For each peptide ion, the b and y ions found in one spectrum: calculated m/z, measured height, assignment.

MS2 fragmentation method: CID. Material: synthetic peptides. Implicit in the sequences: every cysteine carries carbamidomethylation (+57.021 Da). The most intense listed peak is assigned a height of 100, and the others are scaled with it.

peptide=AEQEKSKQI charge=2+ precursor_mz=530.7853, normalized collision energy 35
201.087(9) "b2"; 238.147(1) "y4++"; 260.160(8) "y2"; 302.195(1) "y5++"; 329.146(8) "b3"; 388.255(5) "y3"; 401.209(7) "b7++"; 430.745(44) "y7++";
458.188(15) "b4"; 465.238(100) "b8++"; 475.287(15) "y4"; 495.267(20) "y8++"; 586.283(7) "b5"; 603.382(23) "y5"; 673.315(14) "b6"; 732.425(17) "y6";
801.410(62) "b7"; 860.484(11) "y7"; 929.469(3) "b8"

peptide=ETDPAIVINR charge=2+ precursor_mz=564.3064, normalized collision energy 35
175.119(1) "y1"; 231.098(1) "b2"; 289.162(9) "y2"; 343.221(1) "y6++"; 346.124(3) "b3"; 391.748(13) "y7++"; 402.246(44) "y3"; 443.177(1) "b4";
449.261(6) "y8++"; 499.785(1) "y9++"; 501.314(100) "y4"; 514.214(2) "b5"; 614.398(14) "y5"; 627.298(12) "b6"; 685.436(2) "y6"; 726.367(6) "b7";
782.488(18) "y7"; 839.451(2) "b8"; 897.515(7) "y8"; 953.494(1) "b9"; 998.563(1) "y9"

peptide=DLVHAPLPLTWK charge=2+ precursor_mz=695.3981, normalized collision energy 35
229.118(3) "b2"; 317.171(1) "b6++"; 328.187(1) "b3"; 333.192(3) "y2"; 379.234(1) "y6++"; 422.240(1) "b8++"; 434.240(4) "y3"; 463.279(1) "y8++";
465.246(23) "b4"; 529.306(1) "b10++"; 531.808(52) "y9++"; 536.283(53) "b5"; 547.324(1) "y4"; 581.343(12) "y10++"; 622.345(1) "b11++"; 633.336(1) "b6";
637.885(7) "y11++"; 644.377(14) "y5"; 746.420(8) "b7"; 757.461(2) "y6"; 843.472(1) "b8"; 854.513(100) "y7"; 925.551(43) "y8"; 956.556(4) "b9";
1057.604(4) "b10"; 1062.609(13) "y9"; 1161.678(1) "y10"; 1243.683(2) "b11"

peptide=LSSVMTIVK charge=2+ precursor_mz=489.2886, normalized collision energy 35
147.113(2) "y1"; 201.123(25) "b2"; 246.181(3) "y2"; 288.155(1) "b3"; 296.180(1) "y5++"; 345.715(1) "y6++"; 359.265(5) "y3"; 387.224(4) "b4";
389.231(6) "y7++"; 432.747(1) "y8++"; 460.313(11) "y4"; 518.264(3) "b5"; 591.353(37) "y5"; 619.312(1) "b6"; 690.422(13) "y6"; 732.396(2) "b7";
777.454(100) "y7"; 831.464(4) "b8"; 864.486(17) "y8"

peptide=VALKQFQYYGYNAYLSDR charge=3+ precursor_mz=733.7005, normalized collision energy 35
284.197(4) "b3"; 290.146(8) "y2"; 327.166(3) "y5++"; 344.213(1) "b6++"; 362.685(1) "y6++"; 377.178(48) "y3"; 408.242(4) "b7++"; 412.292(2) "b4";
419.706(1) "y7++"; 490.262(79) "y4"; 501.238(10) "y8++"; 529.749(5) "y9++"; 540.350(5) "b5"; 571.306(33) "b9++"; 599.816(22) "b10++"; 611.280(35) "y10++";
653.325(92) "y5"; 681.348(39) "b11++"; 687.419(12) "b6"; 692.812(22) "y11++"; 724.362(56) "y6"; 738.370(2) "b12++"; 756.841(4) "y12++"; 773.888(100) "b13++";
815.477(21) "b7"; 830.376(19) "y13++"; 838.405(58) "y7"; 855.420(34) "b14++"; 911.962(54) "b15++"; 955.478(17) "b16++"; 958.452(5) "y15++"; 978.541(35) "b8";
1001.469(30) "y8"; 1012.991(3) "b17++"; 1014.994(5) "y16++"; 1050.513(3) "y17++"; 1058.490(47) "y9"; 1141.604(12) "b9"; 1198.625(9) "b10"; 1221.553(13) "y10";
1361.689(3) "b11"; 1384.617(5) "y11"

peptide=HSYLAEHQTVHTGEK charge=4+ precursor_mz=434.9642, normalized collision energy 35
147.113(9) "y1"; 167.092(1) "y3++"; 217.616(1) "y4++"; 224.122(1) "y6+++"; 225.098(6) "b2"; 251.126(11) "b4++"; 257.805(1) "y7+++"; 276.155(2) "y2";
280.133(1) "b7+++"; 286.145(15) "y5++"; 286.645(15) "b5++"; 322.819(1) "b8+++"; 333.177(11) "y3"; 335.680(2) "y6++"; 346.177(22) "y9+++"; 351.166(2) "b6++";
356.502(3) "b9+++"; 386.203(5) "y7++"; 388.162(8) "b3"; 389.191(4) "y10+++"; 389.524(4) "b10+++"; 412.870(3) "y11+++"; 419.696(30) "b7++"; 435.211(1) "b11+++";
450.565(5) "y12+++"; 468.893(4) "b12+++"; 483.725(9) "b8++"; 487.901(6) "b13+++"; 501.246(17) "b4"; 504.920(6) "y13+++"; 518.762(19) "y9++"; 530.915(100) "b14+++";
534.249(41) "b9++"; 571.283(10) "y5"; 572.283(13) "b5"; 583.283(12) "y10++"; 583.783(12) "b10++"; 618.802(15) "y11++"; 652.313(5) "b11++"; 670.352(1) "y6";
701.325(13) "b6"; 731.347(1) "b13++"; 771.400(2) "y7"; 838.384(1) "b7"; 899.458(2) "y8"; 966.443(1) "b8"; 1166.559(1) "b10"

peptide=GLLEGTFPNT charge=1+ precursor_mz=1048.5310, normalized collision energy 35
331.161(1) "y3"; 413.239(1) "b4"; 470.261(3) "b5"; 478.230(2) "y4"; 571.309(6) "b6"; 579.277(13) "y5"; 636.299(16) "y6"; 718.377(13) "b7";
765.341(16) "y7"; 815.430(7) "b8"; 878.425(21) "y8"; 929.473(100) "b9"; 991.509(1) "y9"

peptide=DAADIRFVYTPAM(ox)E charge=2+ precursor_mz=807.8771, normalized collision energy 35
258.108(1) "b3"; 295.096(6) "y2"; 366.133(2) "y3"; 373.135(1) "b4"; 395.198(1) "b7++"; 463.186(67) "y4"; 486.219(1) "b5"; 526.264(1) "b9++";
564.233(47) "y5"; 565.271(8) "y9++"; 576.788(1) "b10++"; 621.813(1) "y10++"; 625.314(1) "b11++"; 642.321(6) "b6"; 660.833(2) "b12++"; 679.326(1) "y11++";
714.845(1) "y12++"; 727.297(23) "y6"; 734.350(12) "b13++"; 750.364(1) "y13++"; 789.389(5) "b7"; 826.365(1) "y7"; 888.457(35) "b8"; 973.434(5) "y8";
1051.521(57) "b9"; 1129.535(4) "y9"; 1152.568(100) "b10"; 1242.619(1) "y10"; 1249.621(1) "b11"; 1320.658(4) "b12"; 1357.646(1) "y11"; 1428.683(1) "y12";
1467.694(1) "b13"

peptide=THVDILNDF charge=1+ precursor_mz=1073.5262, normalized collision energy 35
338.182(9) "b3"; 395.156(1) "y3"; 453.209(23) "b4"; 508.240(2) "y4"; 566.293(49) "b5"; 621.324(2) "y5"; 679.377(62) "b6"; 736.351(3) "y6";
793.420(42) "b7"; 835.420(10) "y7"; 908.447(100) "b8"; 972.479(4) "y8"

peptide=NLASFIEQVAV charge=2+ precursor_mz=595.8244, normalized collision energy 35
189.123(17) "y2"; 228.134(16) "b2"; 288.192(7) "y3"; 299.171(7) "b3"; 386.203(13) "b4"; 416.250(25) "y4"; 533.272(19) "b5"; 545.293(100) "y5"

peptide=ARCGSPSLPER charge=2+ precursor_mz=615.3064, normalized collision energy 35
175.119(9) "y1"; 228.146(11) "b2"; 266.618(1) "b5++"; 301.169(1) "y5++"; 304.162(2) "y2"; 315.145(1) "b6++"; 349.695(5) "y6++"; 388.176(5) "b3";
393.211(1) "y7++"; 401.214(42) "y3"; 415.203(2) "b8++"; 445.198(4) "b4"; 501.737(2) "y9++"; 514.298(17) "y4"; 528.251(3) "b10++"; 532.230(14) "b5";
579.788(9) "y10++"; 601.330(8) "y5"; 629.282(2) "b6"; 698.383(84) "y6"; 716.314(13) "b7"; 785.415(16) "y7"; 829.398(100) "b8"; 842.437(34) "y8";
926.451(2) "b9"; 1002.467(61) "y9"; 1055.494(76) "b10"; 1158.568(1) "y10"

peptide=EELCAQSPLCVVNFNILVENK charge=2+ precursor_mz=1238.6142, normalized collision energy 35
372.177(8) "b3"; 390.198(7) "y3"; 489.267(15) "y4"; 532.207(1) "b4"; 595.332(1) "y10++"; 602.351(32) "y5"; 603.244(10) "b5"; 715.435(10) "y6";
731.303(12) "b6"; 818.335(19) "b7"; 829.478(26) "y7"; 873.466(6) "y15++"; 915.388(2) "b8"; 973.014(5) "y17++"; 976.546(22) "y8"; 1028.472(13) "b9";
1053.030(9) "y18++"; 1090.589(74) "y9"; 1109.572(16) "y19++"; 1188.502(11) "b10"; 1189.658(51) "y10"; 1287.571(15) "b11"; 1288.726(26) "y11"; 1386.639(25) "b12";
1448.757(29) "y12"; 1500.682(10) "b13"; 1561.841(6) "y13"; 1647.750(13) "b14"; 1658.893(100) "y14"; 1745.925(62) "y15"; 1761.793(5) "b15"; 1873.984(8) "y16";
1874.878(24) "b16"; 1945.021(7) "y17"; 1987.962(9) "b17"

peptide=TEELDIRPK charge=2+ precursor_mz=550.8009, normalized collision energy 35
231.098(36) "b2"; 244.166(12) "y2"; 257.179(2) "y4++"; 314.692(1) "y5++"; 360.140(30) "b3"; 371.235(1) "y6++"; 400.267(27) "y3"; 429.222(1) "b7++";
435.756(43) "y7++"; 473.224(9) "b4"; 477.748(1) "b8++"; 500.277(13) "y8++"; 513.351(100) "y4"; 588.251(35) "b5"; 628.378(64) "y5"; 701.335(3) "b6";
741.462(48) "y6"; 857.436(28) "b7"; 870.504(69) "y7"; 954.489(1) "b8"; 999.547(1) "y8"